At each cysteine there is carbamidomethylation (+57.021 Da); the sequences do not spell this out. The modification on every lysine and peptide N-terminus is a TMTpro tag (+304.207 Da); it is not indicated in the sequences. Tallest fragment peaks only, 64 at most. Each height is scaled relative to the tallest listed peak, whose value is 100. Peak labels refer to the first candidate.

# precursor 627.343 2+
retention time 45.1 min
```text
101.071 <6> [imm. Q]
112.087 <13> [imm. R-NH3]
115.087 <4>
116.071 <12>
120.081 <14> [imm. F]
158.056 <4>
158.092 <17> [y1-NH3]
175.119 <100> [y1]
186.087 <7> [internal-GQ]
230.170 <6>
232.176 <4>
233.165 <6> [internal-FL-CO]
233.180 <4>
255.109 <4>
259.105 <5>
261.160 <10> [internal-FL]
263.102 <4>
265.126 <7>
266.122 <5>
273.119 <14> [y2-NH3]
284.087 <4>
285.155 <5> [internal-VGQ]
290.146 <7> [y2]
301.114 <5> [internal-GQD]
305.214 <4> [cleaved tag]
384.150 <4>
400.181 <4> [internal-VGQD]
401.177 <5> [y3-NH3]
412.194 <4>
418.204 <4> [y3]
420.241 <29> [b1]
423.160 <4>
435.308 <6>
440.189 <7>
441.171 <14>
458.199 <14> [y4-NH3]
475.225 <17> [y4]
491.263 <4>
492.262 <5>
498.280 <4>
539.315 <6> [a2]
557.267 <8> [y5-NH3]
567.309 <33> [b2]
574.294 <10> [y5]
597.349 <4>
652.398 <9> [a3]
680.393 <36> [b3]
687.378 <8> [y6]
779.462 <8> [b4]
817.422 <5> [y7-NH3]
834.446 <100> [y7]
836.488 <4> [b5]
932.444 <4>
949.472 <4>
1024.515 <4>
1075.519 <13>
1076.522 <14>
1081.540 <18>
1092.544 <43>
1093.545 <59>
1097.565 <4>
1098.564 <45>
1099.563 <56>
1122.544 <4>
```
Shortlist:
1. DFLVGQDR (prob. 99%)
PTMs: only the fixed ones
Monoisotopic mass: 1252.6736 Da
Bond coverage: 7 of 7
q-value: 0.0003
Species: Homo sapiens
Stretches of unproven order: none

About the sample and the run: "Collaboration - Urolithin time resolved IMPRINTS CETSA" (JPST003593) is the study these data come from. The analysed material came from Homo sapiens. Time-resolved IMPRINTS-CETSA was used to profile changes in protein thermal stability and abundance in HEK293 cells treated with urolithin. Cells from three biological replicates treated with DMSO or urolithin for 30 min, 2 h, 6 h and 12 h were heated and multiplexed with TMT16 labels, and each multiplex was fractionated before LC-MS. HEK293 cells treated, heat-challenged (IMPRINTS-CETSA), soluble proteins digested, TMT16-labelled, pooled and fractionated offline; fractions analysed by LC-MS/MS on a Q Exactive. Proteins were digested with trypsin. For these measurements the instrument was Q Exactive and fragmentation was done by HCD.